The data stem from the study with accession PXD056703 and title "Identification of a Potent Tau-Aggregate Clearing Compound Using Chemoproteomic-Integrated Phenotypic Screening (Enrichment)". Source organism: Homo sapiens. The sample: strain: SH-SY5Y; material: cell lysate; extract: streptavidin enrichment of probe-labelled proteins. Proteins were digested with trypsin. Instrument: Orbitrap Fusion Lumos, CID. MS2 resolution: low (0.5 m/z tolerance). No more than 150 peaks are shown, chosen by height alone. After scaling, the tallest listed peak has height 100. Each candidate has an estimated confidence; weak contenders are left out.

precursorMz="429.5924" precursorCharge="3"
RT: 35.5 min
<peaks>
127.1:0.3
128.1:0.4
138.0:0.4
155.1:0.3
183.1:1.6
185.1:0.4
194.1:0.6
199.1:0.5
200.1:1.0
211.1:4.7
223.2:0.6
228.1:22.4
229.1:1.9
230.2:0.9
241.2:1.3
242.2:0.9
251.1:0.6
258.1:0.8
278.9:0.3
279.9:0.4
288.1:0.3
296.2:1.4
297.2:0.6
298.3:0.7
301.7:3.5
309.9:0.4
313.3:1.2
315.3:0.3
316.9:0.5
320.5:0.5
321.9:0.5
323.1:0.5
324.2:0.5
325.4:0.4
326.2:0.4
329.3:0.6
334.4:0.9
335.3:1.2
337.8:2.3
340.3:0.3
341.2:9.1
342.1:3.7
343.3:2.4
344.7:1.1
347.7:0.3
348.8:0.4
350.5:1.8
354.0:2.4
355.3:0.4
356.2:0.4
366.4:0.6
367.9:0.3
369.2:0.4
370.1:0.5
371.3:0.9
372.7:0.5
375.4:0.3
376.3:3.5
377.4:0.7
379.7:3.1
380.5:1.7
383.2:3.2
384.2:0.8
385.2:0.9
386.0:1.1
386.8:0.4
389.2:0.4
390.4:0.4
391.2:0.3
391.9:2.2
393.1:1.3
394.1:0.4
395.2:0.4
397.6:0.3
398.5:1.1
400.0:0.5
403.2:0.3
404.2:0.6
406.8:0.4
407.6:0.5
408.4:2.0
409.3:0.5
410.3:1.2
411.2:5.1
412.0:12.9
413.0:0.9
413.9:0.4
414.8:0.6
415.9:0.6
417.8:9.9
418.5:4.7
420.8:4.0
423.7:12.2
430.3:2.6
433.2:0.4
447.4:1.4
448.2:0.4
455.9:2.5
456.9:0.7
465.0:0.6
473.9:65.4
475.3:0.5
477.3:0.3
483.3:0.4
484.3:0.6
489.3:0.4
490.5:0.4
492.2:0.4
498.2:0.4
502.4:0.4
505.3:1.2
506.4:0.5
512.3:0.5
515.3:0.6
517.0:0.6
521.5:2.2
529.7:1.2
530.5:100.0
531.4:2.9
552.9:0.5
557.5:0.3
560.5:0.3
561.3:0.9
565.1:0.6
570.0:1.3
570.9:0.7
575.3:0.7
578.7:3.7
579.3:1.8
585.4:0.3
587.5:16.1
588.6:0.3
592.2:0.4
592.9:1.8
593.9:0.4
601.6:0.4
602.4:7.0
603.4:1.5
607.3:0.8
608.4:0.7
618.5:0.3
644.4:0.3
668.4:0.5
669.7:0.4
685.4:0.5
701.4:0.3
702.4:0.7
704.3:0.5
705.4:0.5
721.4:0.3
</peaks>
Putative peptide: LNLSTRPEK(+229.16) [99%]
Mods: a TMT 6/10/11-plex tag on K9 | Molecular formula: C53[13C]4H100N15[15N]O17 | Calculated mass: 1285.7557 Da | Mass error: -0.2 ppm | Cleavages seen: 6 of 8 | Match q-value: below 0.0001 | Protein match: Threonine--tRNA ligase 1, cytoplasmic (TARS1, P26639) | Position in protein: 496-504 | Organism: Homo sapiens | Neutral mass: 1285.755 Da | Order taken from the database: S4-T5, P7-E8
Peak labels:
211.1 → b2-NH3
228.1 → b2
301.7 → y3^2
341.2 → b3
376.3 → y1
377.4 → y1 isotope
379.7 → y4^2
411.2 → b4-NH3
423.7 → precursor-H2O^3
473.9 → y6^2
530.5 → y7^2
587.5 → y8^2
602.4 → y3
603.4 → y3 isotope